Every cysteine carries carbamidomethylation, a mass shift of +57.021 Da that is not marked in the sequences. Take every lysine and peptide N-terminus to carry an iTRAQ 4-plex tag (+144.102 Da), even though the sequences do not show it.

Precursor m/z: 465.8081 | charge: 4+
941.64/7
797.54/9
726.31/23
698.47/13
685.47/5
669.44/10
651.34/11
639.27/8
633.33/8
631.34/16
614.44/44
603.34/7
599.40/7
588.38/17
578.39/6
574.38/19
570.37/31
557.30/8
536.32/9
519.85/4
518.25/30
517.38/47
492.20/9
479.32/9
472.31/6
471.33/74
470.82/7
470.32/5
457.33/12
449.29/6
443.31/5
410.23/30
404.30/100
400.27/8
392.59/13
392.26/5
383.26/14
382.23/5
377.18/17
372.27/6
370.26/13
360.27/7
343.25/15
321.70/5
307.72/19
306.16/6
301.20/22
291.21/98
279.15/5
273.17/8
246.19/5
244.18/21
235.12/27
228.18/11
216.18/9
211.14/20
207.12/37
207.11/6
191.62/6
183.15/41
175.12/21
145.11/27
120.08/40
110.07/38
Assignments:
* 404.30 = y2
* 291.21 = y1
* 471.33 = b6++
* 517.38 = y3
* 614.44 = y4
* 183.15 = int. PL-CO
* 110.07 = imm. H
* 207.12 = int. PH-CO
* 570.37 = b4
* 145.11 = intact tag
* 235.12 = int. PH
* 244.18 = b1
* 211.14 = int. PL
* 307.72 = y4++
* 588.38 = b8++
* 343.25 = b2
* 370.26 = int. KP
* 392.59 = b8+++
* 669.44 = b5
* 216.18 = a1
* 941.64 = b6
* 599.40 = int. QVVK
* 372.27 = int. VK
* 306.16 = int. PHA
* 443.31 = a3
* 685.47 = y5
* 519.85 = b7++
Best match: VVQVVKPHAPLIK
Confidence in the match: high
Elemental formula: C80[13C]9H154N21[15N]3O18
Calculated monoisotopic mass: 1859.2086 Da
Share of listed intensity explained: 63%
Bonds covered: 11 of 12
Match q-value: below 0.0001

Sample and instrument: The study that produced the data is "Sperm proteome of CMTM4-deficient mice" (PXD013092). The sample comes from Mus musculus. Conditions of this sample: material: sperm; itraq mix: Cmtm4 knockout and wild type. The enzyme used for digestion was trypsin. Instrument for these spectra: Q Exactive.